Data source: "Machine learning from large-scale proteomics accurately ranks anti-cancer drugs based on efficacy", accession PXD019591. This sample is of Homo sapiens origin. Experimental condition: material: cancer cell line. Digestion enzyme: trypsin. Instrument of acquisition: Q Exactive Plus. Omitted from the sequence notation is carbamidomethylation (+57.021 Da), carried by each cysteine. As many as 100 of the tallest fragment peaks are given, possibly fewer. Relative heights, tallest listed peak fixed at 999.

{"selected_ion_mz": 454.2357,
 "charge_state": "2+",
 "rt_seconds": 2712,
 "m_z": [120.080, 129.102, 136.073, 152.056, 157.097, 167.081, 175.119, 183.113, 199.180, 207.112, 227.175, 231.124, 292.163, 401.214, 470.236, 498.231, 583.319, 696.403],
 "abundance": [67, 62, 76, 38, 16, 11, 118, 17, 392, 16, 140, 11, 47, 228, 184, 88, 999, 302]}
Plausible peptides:
1. ILLS[Phospho]PER (99%)
PTMs: phosphorylation on S4 | Calculated monoisotopic mass: 906.4576 Da | Share of listed intensity explained: 86% | Cleavages seen: 3 of 6 | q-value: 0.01 | Neutral mass: 906.457 Da
Fragment annotation:
175.119	y1
199.180	a2
227.175	b2
292.163	y5-H3PO4++
401.214	y3
470.236	y4-H3PO4
583.319	y5-H3PO4
696.403	y6-H3PO4